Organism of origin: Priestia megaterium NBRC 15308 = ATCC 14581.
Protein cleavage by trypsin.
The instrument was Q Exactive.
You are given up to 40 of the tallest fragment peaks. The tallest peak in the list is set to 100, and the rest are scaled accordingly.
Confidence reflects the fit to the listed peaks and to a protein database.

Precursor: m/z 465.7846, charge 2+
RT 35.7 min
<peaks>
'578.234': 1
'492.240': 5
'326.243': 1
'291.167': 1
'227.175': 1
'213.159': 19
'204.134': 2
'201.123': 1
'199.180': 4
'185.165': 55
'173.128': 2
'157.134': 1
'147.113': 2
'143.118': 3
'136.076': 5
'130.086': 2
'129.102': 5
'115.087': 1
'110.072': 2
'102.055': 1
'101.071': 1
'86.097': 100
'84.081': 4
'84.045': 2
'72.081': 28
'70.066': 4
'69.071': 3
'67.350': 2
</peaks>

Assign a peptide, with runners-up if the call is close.
LVLLSGGSGK
Chance of being right: 0.99

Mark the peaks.
72.081 -> V immonium; 84.081 -> K-NH3 immonium; 86.097 -> L/I immonium; 129.102 -> y1-H2O; 130.086 -> y1-NH3; 147.113 -> y1; 173.128 -> internal-LS-CO; 185.165 -> a2; 199.180 -> internal-LL-CO; 201.123 -> internal-LS; 204.134 -> y2; 213.159 -> b2; 227.175 -> internal-LL; 291.167 -> y3; 326.243 -> b3; 492.240 -> y6

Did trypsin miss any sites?
No missed cleavages.